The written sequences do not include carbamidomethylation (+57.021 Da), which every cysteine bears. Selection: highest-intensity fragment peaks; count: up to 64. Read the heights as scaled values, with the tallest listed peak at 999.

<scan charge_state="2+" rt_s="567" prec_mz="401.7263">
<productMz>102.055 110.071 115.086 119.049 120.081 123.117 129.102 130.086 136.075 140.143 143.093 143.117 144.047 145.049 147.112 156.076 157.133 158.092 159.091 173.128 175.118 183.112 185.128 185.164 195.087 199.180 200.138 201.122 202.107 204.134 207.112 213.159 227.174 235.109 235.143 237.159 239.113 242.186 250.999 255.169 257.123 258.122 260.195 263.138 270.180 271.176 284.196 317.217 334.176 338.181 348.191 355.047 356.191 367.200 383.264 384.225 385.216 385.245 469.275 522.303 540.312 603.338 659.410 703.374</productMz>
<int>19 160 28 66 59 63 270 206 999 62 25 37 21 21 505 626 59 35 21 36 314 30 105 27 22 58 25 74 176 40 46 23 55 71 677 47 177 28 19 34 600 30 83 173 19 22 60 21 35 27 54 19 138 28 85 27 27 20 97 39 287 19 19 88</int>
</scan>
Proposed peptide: VYALVTH
Confidence in the match: 99%
Chemical formula: C38H59N9O10 | Matched intensity: 64% | Precursor neutral mass: 801.438 Da | Specificity: one end was not made by the enzyme | Residues the ladder does not order: none
Marked peaks: 110.071 [Imm-H] | 136.075 [Imm-Y] | 156.076 [y1] | 157.133 [int. AL-CO] | 173.128 [int. VT-CO] | 183.112 [int. VT-H2O] | 185.128 [int. AL] | 185.164 [int. LV-CO] | 201.122 [int. VT] | 207.112 [int. YA-CO] | 213.159 [int. LV] | 235.109 [int. YA] | 235.143 [y4(2+)] | 239.113 [y2-H2O] | 257.123 [y2] | 263.138 [b2] | 284.196 [int. ALV] | 334.176 [b3] | 338.181 [y3-H2O] | 348.191 [int. YAL] | 356.191 [y3] | 385.245 [int. ALVT] | 469.275 [y4] | 522.303 [y5-H2O] | 540.312 [y5] | 703.374 [y6]

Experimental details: The study's record names Dictyostelium discoideum and Salmonella enterica subsp. enterica serovar Typhimurium str. 14028S. The sample: fraction: gel slice 7. Protease used: trypsin. Setup: Q Exactive, HCD.